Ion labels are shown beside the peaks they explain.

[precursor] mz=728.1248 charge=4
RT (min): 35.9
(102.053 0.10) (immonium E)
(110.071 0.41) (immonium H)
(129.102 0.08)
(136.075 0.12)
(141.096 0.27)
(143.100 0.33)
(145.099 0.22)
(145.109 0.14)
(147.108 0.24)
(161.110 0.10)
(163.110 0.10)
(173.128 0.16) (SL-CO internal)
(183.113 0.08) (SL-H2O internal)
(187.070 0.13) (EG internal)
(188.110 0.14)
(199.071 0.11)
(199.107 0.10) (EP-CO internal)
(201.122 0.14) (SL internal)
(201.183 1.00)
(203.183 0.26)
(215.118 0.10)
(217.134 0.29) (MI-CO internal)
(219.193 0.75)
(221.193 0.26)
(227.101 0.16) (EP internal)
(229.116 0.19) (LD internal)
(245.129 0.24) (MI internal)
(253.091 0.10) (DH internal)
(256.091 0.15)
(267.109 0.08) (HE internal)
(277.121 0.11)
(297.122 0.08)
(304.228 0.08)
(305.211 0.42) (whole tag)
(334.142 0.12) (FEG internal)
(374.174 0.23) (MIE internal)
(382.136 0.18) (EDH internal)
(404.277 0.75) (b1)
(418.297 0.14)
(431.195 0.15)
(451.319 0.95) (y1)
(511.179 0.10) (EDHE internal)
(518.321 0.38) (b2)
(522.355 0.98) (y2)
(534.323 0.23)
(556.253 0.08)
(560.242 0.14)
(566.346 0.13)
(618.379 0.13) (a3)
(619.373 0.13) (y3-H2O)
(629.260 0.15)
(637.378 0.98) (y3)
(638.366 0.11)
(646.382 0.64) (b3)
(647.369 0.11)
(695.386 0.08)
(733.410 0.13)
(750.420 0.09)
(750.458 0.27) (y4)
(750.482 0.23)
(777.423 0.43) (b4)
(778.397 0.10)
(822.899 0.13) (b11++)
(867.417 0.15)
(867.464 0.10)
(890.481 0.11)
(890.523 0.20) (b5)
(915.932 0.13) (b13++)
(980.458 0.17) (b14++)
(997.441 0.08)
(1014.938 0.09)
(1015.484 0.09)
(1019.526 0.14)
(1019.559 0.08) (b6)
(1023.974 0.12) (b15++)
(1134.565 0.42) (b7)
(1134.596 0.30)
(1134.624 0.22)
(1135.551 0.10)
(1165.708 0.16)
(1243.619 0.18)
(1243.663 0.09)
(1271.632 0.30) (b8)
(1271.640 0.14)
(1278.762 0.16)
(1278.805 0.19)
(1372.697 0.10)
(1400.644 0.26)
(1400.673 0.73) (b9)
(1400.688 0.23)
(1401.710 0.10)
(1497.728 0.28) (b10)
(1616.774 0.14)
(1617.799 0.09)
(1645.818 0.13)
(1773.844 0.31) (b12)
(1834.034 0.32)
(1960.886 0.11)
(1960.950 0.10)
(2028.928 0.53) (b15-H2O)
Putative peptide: [iTRAQ8plex]-VNQMIEDHEPFEGESLLDAK[iTRAQ8plex] [near certain, 99%]
Chemical formula: C113[13C]14H201N31[15N]2O42S | Calculated monoisotopic mass: 2908.4738 Da | Error: -1.3 ppm | Share of listed intensity explained: 54% | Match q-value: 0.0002 | Residues whose order the peaks leave open: none

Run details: Organism of origin: Arachis hypogaea. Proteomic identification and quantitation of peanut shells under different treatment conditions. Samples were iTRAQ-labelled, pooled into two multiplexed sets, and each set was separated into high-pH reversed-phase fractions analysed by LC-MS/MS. Sample details: run type: fraction series; material: shell; extract: high-pH reversed-phase peptide fraction; itraq channels: mixed treatment conditions. Proteolysis: trypsin. Spectra from TripleTOF 5600.